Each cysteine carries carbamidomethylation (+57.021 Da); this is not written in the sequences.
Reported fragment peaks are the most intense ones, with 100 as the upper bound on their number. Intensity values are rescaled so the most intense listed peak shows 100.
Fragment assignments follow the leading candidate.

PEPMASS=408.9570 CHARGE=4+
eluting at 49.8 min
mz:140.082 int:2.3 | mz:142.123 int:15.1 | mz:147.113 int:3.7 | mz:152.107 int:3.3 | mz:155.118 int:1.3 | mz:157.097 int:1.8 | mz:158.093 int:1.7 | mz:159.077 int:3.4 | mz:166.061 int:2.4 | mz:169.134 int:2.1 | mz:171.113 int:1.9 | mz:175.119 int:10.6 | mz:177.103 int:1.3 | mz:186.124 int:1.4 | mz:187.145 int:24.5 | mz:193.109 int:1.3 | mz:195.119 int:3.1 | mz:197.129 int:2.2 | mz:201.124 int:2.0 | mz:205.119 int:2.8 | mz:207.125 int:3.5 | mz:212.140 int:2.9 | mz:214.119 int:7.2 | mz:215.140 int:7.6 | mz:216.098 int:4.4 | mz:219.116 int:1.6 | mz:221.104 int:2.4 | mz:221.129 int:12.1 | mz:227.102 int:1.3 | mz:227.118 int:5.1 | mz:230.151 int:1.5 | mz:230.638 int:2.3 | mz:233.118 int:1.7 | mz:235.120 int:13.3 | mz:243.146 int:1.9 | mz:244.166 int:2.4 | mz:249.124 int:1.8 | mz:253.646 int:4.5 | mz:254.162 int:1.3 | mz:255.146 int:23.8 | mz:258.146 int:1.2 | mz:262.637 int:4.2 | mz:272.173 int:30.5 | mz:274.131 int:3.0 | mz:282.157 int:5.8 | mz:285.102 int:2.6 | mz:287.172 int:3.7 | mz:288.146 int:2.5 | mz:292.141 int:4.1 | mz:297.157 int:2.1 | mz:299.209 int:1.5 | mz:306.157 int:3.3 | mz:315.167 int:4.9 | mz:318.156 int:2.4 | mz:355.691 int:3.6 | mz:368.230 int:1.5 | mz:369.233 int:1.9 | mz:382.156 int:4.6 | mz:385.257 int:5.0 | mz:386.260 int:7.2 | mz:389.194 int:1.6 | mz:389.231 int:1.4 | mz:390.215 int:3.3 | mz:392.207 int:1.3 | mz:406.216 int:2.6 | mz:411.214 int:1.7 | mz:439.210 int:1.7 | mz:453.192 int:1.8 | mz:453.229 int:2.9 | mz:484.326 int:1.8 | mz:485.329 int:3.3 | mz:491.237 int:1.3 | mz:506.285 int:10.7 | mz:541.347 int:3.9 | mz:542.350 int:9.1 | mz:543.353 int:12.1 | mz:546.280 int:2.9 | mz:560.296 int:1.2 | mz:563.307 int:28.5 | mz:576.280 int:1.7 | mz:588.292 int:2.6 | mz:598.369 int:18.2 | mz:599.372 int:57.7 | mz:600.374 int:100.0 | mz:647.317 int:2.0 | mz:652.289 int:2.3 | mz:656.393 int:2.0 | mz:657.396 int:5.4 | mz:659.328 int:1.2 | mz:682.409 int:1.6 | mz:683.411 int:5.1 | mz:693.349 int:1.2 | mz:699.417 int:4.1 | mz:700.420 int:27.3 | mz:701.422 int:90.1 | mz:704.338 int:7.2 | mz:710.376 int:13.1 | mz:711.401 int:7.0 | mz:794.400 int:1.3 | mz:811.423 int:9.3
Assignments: y1 175.119 | y2 272.173 | y3++ 205.119 | y4 506.285 | y4++ 253.646 | y5 563.307 | y5++ 282.157 | y6 710.376 | y6++ 355.691 | y7 811.423 | y7++ 406.216 | b3 306.157 | b4 453.192 | b4++ 227.102 | y1-NH3 158.093 | y2-H2O 254.162 | y2-NH3 255.146 | y3-NH3 392.207 | y5-NH3 546.280 | y6-NH3 693.349 | y7-NH3 794.400 | b3-H2O 288.146 | b4-CH4SO 389.194 | b8-CH4SO 659.328 | int(VGG) 214.119 | int(GVT) 258.146 | int(GPH) 292.141 | int(GGVT) 315.167 | int(PHM(ox)) 382.156 | int(FGPH) 439.210
Shortlist:
* APHM(ox)VGGGVTFGPHPR, probability 99%
Modifications: oxidation on M4
Molecular formula: C72H109N23O19S
Error: -0.1 ppm
Matched intensity: 26%
Bond coverage: 9 of 15
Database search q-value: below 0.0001
Protein: Large ribosomal subunit protein uL4 (rplD, Q8RIF6)
Protein's organism: Fusobacterium nucleatum
Likely also present: LGAADGWK, 2+, precursor 409.21. Ions: y1 147.113 | b2 171.113 | y3 390.215 | y5 576.280 | y6 647.317 | y7 704.338

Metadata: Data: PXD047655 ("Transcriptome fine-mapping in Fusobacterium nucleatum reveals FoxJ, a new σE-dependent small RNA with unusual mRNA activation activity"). Taxonomy: Fusobacterium nucleatum subsp. nucleatum ATCC 23726. Experimental condition: strain: ATCC 23726; material: cells; genome: NZ_CP028109.1. The peptides come from proteins digested with trypsin. MS2 spectra: HCD, acquired on Orbitrap Fusion.